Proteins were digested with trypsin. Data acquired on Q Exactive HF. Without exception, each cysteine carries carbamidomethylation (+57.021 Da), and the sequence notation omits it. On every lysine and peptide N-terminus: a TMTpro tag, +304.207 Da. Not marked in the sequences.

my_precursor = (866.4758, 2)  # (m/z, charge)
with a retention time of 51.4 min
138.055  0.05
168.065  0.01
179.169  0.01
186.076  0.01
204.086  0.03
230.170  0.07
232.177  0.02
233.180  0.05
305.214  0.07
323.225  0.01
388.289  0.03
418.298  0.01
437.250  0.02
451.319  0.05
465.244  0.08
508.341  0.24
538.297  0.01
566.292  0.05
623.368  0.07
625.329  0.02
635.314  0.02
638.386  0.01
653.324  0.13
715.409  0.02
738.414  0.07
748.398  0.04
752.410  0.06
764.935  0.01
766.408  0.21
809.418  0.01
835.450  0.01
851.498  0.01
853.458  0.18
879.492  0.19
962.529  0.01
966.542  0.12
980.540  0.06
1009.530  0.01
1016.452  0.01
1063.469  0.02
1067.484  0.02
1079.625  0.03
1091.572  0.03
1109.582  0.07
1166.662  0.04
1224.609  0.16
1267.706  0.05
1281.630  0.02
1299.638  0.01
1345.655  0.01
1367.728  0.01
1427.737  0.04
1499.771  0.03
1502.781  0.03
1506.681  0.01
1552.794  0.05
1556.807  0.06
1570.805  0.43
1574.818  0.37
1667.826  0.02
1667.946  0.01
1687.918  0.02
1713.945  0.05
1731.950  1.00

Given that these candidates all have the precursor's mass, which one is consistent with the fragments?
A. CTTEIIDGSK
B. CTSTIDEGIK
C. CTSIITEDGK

C = CTSIITEDGK.

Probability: 99%
Interpreted peaks:
451.319	y1
508.341	y2
623.368	y3
752.410	y4
853.458	y5
966.542	y6
1079.625	y7
1166.662	y8
1267.706	y9
465.244	b1
566.292	b2
653.324	b3
766.408	b4
879.492	b5
980.540	b6
1109.582	b7
1224.609	b8
1281.630	b9
835.450	y5-H2O
635.314	b3-H2O
748.398	b4-H2O
962.529	b6-H2O
1091.572	b7-H2O
437.250	a1
538.297	a2
625.329	a3
738.414	a4
851.498	a5
1731.950	parent
305.214	cleaved tag